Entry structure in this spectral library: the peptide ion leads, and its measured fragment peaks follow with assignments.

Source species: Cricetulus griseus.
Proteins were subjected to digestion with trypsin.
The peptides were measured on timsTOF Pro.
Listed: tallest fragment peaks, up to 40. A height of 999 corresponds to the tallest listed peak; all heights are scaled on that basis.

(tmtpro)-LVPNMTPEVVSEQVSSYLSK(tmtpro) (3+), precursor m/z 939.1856
120.081 89
136.075 198 imm. Y
141.086 74
187.090 100
189.087 81
199.103 202
212.104 138
217.123 80
227.103 255
251.251 708
255.249 736
259.264 836
261.271 652
265.284 901
326.172 148 int(PEV)
337.195 97
341.183 97
425.242 94 int(PEVV)
451.321 190 y1
517.366 342 b2
538.351 384 y2
651.431 408 y3
692.892 130
728.457 158 b4
763.420 86
814.491 145 y4
859.503 86 b5
868.436 77
901.537 164 y5
960.546 999 b6
988.563 468 y6
1087.629 144 y7
1163.576 256
1186.648 77 b8
1262.633 110
1285.697 280 b9
1361.710 96
1827.975 120 b14
1876.007 240
1879.096 163
Posterior probability: 0.99